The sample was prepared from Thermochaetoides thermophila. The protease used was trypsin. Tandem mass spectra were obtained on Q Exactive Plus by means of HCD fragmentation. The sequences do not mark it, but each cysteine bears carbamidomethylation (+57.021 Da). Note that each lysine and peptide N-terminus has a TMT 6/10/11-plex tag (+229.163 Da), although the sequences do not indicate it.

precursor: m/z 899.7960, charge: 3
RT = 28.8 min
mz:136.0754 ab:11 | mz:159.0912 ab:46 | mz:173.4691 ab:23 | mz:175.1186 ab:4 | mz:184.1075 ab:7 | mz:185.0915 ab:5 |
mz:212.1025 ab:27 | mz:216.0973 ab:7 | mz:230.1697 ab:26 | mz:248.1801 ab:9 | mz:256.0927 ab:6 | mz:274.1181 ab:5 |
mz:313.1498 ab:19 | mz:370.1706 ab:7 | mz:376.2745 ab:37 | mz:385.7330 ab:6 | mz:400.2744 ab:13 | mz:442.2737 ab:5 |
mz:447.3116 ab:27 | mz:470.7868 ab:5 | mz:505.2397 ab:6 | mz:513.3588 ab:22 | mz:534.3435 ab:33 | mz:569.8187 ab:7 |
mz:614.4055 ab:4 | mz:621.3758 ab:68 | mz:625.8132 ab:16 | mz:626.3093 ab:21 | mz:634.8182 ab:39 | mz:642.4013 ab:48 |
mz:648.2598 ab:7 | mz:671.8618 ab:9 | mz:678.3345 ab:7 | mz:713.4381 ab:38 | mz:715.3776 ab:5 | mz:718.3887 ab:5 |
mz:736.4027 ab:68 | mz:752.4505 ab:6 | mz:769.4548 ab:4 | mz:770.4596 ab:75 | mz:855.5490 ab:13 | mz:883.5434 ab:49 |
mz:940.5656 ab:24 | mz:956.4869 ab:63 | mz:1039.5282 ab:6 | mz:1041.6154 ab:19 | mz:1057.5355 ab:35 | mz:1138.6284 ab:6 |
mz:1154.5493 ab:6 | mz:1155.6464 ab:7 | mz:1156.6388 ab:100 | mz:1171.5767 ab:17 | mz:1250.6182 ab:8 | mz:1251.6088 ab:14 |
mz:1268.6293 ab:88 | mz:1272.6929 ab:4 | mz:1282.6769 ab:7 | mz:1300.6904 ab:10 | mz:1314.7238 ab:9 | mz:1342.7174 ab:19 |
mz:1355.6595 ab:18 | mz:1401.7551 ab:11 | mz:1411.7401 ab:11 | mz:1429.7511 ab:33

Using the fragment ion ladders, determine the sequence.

Neutral precursor mass: 2696.366 Da, from m/z 899.7960 at charge 3+.

The y series is read from the C-terminus and starts from water plus a proton (19.018):
y1 376.2745: +357.2567 = K(+229.16)
y2 447.3116: +71.0371 = A
y3 534.3435: +87.0319 = S
y4 621.3758: +87.0323 = S
y5 736.4027: +115.0269 = D
y7 956.4869: +220.0842 = possibly G + Y
y8 1057.5355: +101.0486 = T
y9 1171.5767: +114.0412 = N
y10 1268.6293: +97.0526 = P
y11 1355.6595: +87.0302 = S
Gap from the last y ion to MH+: 1341.71 = residues not identified by this step

b ions, from the N-terminus, starting at a proton (1.007):
b2 400.2744: +399.2671 = possibly A + V, or G + L/I, after taking off the terminal +229.16
b3 513.3588: +113.0844 = L/I
b4 642.4013: +129.0425 = E
b5 713.4381: +71.0368 = A
b6 770.4596: +57.0215 = G
b7 883.5434: +113.0838 = L/I
b8 940.5656: +57.0222 = G
b9 1041.6154: +101.0498 = T
b10 1156.6388: +115.0234 = D
b11 1342.7174: +186.0786 = W
b12 1429.7511: +87.0337 = S

That gives {399.2671}LEAGLGTDWSPNT{220.0842}DSSAK; these steps do not settle the rest. L stands for leucine or isoleucine, which have the same mass.

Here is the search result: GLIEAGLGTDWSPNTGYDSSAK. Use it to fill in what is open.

The gap of 399.2671 is [+229.1629]-GL, calculated 399.268.
The gap of 220.0842 is GY, calculated 220.085.
The peptide's calculated mass is 2696.370 Da.

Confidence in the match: very strong
Identified fragments:
376.2745	y1
447.3116	y2
534.3435	y3
621.3758	y4
736.4027	y5
956.4869	y7
1057.5355	y8
1171.5767	y9
1268.6293	y10
634.8182	y10 2+
1355.6595	y11
678.3345	y11 2+
400.2744	b2
513.3588	b3
642.4013	b4
713.4381	b5
770.4596	b6
883.5434	b7
940.5656	b8
1041.6154	b9
1156.6388	b10
1342.7174	b11
1429.7511	b12
718.3887	y5-H2O
1039.5282	y8-H2O
1154.5493	y9-NH3
1250.6182	y10-H2O
1251.6088	y10-NH3
625.8132	y10-H2O 2+
626.3093	y10-NH3 2+
752.4505	b6-H2O
1138.6284	b10-H2O
1411.7401	b12-H2O
614.4055	a4
855.5490	a7
1314.7238	a11
1401.7551	a12
184.1075	internal-PN-CO
185.0915	internal-SP
212.1025	internal-PN
216.0973	internal-NT
274.1181	internal-WS
313.1498	internal-PNT
370.1706	internal-PNTG
648.2598	internal-PNTGYD
136.0754	imm Y
159.0912	imm W
230.1697	tag ion